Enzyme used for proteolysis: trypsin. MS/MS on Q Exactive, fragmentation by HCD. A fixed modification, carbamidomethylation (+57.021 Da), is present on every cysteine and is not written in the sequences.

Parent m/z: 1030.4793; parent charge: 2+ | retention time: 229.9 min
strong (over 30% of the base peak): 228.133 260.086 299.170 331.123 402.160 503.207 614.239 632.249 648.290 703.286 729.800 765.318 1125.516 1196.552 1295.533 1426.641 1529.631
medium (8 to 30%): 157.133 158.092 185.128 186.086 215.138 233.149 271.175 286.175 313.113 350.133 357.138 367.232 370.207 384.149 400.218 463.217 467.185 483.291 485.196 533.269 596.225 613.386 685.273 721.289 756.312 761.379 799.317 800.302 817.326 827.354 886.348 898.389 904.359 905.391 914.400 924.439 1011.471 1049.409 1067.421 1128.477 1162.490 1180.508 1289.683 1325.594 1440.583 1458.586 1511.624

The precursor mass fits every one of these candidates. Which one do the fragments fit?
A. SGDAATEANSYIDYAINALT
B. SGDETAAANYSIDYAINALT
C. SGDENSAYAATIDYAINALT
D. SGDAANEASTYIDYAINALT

A, that is, SGDAATEANSYIDYAINALT. The number of matched b and y ions is 14 for A, 10 for B, 7 for C and 10 for D.

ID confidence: almost certain
Labelled peaks:
int. AIN: 299.170
b13: 1295.533
b5: 402.160
b7-H2O: 614.239
b15: 1529.631
b8: 703.286
b3: 260.086
b7: 632.249
b6: 503.207
b4: 331.123
int. IN: 228.133
b8-H2O: 685.273
b6-H2O: 485.196
b5-H2O: 384.149
y2: 233.149
b12: 1180.508
int. AN: 186.086
int. AINA: 370.207
b15-H2O: 1511.624
b10: 904.359
int. AI: 185.128
b9: 817.326
int. DYA: 350.133
b11-H2O: 1049.409
b11: 1067.421
y4-H2O: 400.218
int. AI-CO: 157.133
b14: 1458.586
y2-H2O: 215.138
int. IDYA: 463.217
y3-H2O: 286.175
int. AN-CO: 158.092
b12-H2O: 1162.490
b10-H2O: 886.348
b4-H2O: 313.113
b9-H2O: 799.317
b9-NH3: 800.302
b14-H2O: 1440.583